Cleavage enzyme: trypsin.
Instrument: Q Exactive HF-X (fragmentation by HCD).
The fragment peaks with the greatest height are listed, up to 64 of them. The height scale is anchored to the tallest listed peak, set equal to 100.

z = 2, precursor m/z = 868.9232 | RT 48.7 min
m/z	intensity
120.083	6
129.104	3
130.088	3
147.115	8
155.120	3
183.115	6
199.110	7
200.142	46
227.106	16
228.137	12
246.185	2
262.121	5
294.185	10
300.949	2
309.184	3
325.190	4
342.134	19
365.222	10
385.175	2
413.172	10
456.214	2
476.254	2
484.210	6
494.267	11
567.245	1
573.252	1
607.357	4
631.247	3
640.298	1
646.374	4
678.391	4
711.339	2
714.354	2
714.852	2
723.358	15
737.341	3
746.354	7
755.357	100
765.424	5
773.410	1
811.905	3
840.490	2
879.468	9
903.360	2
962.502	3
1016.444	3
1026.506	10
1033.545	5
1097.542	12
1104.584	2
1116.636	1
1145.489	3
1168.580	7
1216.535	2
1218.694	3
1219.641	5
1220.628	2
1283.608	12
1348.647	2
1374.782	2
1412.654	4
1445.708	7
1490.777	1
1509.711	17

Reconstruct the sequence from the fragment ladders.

Precursor: m/z 868.9232; charge: 2+; neutral mass: 1735.832 Da.

y ions, from the C-terminus, starting at water plus a proton (19.018):
y1 147.115: +128.097 = K
y2 294.185: +147.070 = F
y3 365.222: +71.037 = A
y4 494.267: +129.045 = E
y5 607.357: +113.090 = L/I
y6 678.391: +71.034 = A
y7 765.424: +87.033 = S
y8 879.468: +114.044 = N
y9 1026.506: +147.038 = M(+15.99)
y10 1097.542: +71.036 = A
y11 1168.580: +71.038 = A
y12 1283.608: +115.028 = D
y13 1412.654: +129.046 = E
y14 1509.711: +97.057 = P
Interval from the last y ion to the full peptide (MH+): 227.13 = perhaps A + R, or L/I + N, or Q + V (order unknown)

b series, reading in from the N-terminus, initial value a proton (1.007):
b2 228.137: +227.130 = perhaps A + R, or L/I + N, or Q + V (order unknown)
b3 325.190: +97.053 = P
b ion 640.298: +315.108 = perhaps E + W (order unknown)
b ion 711.339: +71.041 = A

Sequence with mass gaps: [gap 227.130]PEDAAM[Oxidation]NSALEAFK. Read L as L or I.

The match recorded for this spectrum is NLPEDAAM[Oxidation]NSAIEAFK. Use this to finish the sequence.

227.130: NL, 227.127 by calculation
Peptide mass: 1735.809 Da (calculated).

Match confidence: 99%
Peaks accounted for:
147.115  y1
294.185  y2
365.222  y3
494.267  y4
607.357  y5
678.391  y6
765.424  y7
879.468  y8
1026.506  y9
1097.542  y10
1168.580  y11
1283.608  y12
1412.654  y13
1509.711  y14
755.357  y14²⁺
811.905  y15²⁺
228.137  b2
325.190  b3
640.298  b6
711.339  b7
129.104  y1-H2O
130.088  y1-NH3
476.254  y4-H2O
962.502  y9-CH4SO
1033.545  y10-CH4SO
1104.584  y11-CH4SO
1348.647  y13-CH4SO
1445.708  y14-CH4SO
723.358  y14-CH4SO²⁺
746.354  y14-H2O²⁺
200.142  a2
199.110  int(PE-CO)
227.106  int(PE)
342.134  int(PED)
413.172  int(PEDA)
484.210  int(PEDAA)
631.247  int(PEDAAM[Oxidation])
120.083  Imm-F